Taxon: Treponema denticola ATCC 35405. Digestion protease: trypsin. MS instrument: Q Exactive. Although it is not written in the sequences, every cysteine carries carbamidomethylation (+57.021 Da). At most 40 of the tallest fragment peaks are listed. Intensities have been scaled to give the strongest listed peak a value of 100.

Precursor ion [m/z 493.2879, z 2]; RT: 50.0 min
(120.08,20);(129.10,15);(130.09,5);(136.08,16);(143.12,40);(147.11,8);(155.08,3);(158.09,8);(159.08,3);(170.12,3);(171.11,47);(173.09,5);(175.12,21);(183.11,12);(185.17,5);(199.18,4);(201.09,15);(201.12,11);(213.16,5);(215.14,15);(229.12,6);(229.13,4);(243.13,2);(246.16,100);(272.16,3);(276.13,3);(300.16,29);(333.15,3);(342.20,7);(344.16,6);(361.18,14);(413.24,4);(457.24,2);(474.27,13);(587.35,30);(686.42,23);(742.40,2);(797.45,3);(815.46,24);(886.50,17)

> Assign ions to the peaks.
246.16 → y2
171.11 → b2
143.12 → a2
587.35 → y5
300.16 → b3
815.46 → y7
686.42 → y6
175.12 → y1
886.50 → y8
201.09 → internal-AE
361.18 → y3
474.27 → y4
201.12 → internal-EV-CO
158.09 → y1-NH3
342.20 → internal-EVL
344.16 → y3-NH3
229.12 → internal-EV
185.17 → internal-VL-CO
213.16 → internal-VL
173.09 → internal-AE-CO
413.24 → internal-AEVL
229.13 → y2-NH3
797.45 → y7-H2O
272.16 → a3
457.24 → y4-NH3

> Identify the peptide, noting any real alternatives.
VAEVLIDAR - very high

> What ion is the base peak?
The signal at m/z 246.16 corresponds to y2, namely the last 2 residues (AR), charge 1+.

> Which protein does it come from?
Phosphoribosylformylglycinamidine synthase subunit PurL (purL, Q73N76), residues 290 to 298.